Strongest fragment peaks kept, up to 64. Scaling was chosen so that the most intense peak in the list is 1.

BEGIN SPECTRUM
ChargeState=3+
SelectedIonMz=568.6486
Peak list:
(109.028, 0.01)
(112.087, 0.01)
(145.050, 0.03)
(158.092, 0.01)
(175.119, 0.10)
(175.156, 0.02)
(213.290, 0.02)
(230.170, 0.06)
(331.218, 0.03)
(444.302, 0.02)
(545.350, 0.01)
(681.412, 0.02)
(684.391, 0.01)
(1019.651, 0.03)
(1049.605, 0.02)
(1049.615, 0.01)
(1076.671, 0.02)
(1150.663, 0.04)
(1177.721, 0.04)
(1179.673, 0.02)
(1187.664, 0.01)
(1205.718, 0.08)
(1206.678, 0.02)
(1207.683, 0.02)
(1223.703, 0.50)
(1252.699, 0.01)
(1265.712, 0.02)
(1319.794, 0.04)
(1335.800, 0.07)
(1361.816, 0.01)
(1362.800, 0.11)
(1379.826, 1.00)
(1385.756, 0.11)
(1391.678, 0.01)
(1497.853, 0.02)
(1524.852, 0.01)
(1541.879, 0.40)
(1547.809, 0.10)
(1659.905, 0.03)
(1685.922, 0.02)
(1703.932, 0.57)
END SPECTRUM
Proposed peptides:
* (+229.16)-TLGM(+15.99)AISERPDLR [90%]
Elemental formula: C69[13C]4H127N20[15N]O23S
Precursor error: +0.0 ppm
Intensity explained: 22%
Backbone bonds with an ion: 3 of 12
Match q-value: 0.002
Ions assigned:
y1: 175.119
b1: 331.218
b2: 444.302
y1-17: 158.092
prec: 1703.932
imm. R-17: 112.087
tag ion: 230.170

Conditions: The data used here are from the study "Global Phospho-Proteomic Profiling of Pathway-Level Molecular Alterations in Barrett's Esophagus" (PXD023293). Organism: Homo sapiens. Sample conditions: material: esophageal biopsy; multiplexed: Barrett's esophagus, paired adjacent normal and non-Barrett's control biopsies. Enzymatic digestion was performed using trypsin. Recorded on Q Exactive HF-X. Fragments with a clear isotope pattern were recalculated as singly charged ions.